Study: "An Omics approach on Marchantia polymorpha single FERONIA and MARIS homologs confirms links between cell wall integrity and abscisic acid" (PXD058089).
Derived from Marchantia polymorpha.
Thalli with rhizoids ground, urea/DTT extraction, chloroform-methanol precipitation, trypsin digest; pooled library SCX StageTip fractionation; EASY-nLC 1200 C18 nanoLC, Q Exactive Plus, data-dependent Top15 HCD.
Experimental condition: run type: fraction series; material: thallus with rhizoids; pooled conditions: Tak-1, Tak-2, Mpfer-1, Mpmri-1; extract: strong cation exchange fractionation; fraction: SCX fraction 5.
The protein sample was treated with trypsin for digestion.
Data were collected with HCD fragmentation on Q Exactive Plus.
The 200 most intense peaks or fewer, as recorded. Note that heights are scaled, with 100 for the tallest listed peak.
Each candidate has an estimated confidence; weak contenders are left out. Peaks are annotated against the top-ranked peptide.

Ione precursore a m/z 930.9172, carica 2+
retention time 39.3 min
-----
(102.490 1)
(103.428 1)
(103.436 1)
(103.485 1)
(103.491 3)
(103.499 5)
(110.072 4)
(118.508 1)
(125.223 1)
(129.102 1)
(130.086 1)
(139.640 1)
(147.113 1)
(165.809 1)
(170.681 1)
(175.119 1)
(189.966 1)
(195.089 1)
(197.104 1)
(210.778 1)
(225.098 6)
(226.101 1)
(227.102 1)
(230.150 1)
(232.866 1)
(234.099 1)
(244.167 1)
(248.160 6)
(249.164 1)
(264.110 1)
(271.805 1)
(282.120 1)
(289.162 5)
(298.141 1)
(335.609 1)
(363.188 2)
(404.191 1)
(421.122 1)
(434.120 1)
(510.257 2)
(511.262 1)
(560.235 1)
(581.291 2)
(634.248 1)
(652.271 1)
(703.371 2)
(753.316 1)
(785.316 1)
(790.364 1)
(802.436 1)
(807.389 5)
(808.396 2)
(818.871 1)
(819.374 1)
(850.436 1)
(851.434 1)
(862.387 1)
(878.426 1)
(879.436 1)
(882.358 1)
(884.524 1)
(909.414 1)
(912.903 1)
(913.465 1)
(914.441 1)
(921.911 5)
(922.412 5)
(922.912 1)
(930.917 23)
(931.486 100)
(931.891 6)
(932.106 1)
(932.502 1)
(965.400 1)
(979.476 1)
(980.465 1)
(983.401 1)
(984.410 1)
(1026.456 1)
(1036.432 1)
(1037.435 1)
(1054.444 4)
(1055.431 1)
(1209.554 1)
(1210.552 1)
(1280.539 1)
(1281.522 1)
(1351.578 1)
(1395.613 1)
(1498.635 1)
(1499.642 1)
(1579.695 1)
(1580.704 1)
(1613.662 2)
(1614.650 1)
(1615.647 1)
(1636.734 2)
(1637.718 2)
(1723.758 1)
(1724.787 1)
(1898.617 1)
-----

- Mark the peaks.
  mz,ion
147.11,y1
248.16,y2
363.19,y3
510.26,y4
581.29,y5
807.39,y7
878.43,y8
979.48,y9
1209.55,y11
790.36,y15^2+
1636.73,y16
818.87,y16^2+
1723.76,y17
862.39,y17^2+
225.10,b2
282.12,b3
652.27,b7
753.32,b8
882.36,b9
983.40,b10
1054.44,b11
1280.54,b13
1351.58,b14
1498.64,b15
1613.66,b16
129.10,y1-18
130.09,y1-17
230.15,y2-18
264.11,b3-18
965.40,b10-18
1036.43,b11-18
197.10,a2
921.91,precursor-18^2+
930.92,precursor^2+
227.10,int(PE)
298.14,int(APE)
560.24,int(PEAFD)
110.07,immonium H
226.10,b2 M+1
249.16,y2 M+1
511.26,y4 M+1
808.40,y7 M+1
819.37,y16^2+ M+1
879.44,y8 M+1
922.41,precursor-18^2+ M+1
922.91,precursor-18^2+ M+2
984.41,b10 M+1
1037.44,b11-18 M+1
1210.55,y11 M+1
1499.64,b15 M+1

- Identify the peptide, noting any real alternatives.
  HSGPSGETETAPEAFDTK
Probability: 0.99

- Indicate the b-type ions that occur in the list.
  b2, b3, b7, b8, b9, b10, b11, b13, b14, b15 and b16.

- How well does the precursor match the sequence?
  Theory gives m/z 930.9160; the error is then +1.3 ppm.

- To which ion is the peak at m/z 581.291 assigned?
  The ion at m/z 581.291 is y5, corresponding to the last 5 residues (AFDTK), charge 1+.

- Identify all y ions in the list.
  y1, y2, y3, y4, y5, y7, y8, y9, y11, y15, y16 and y17.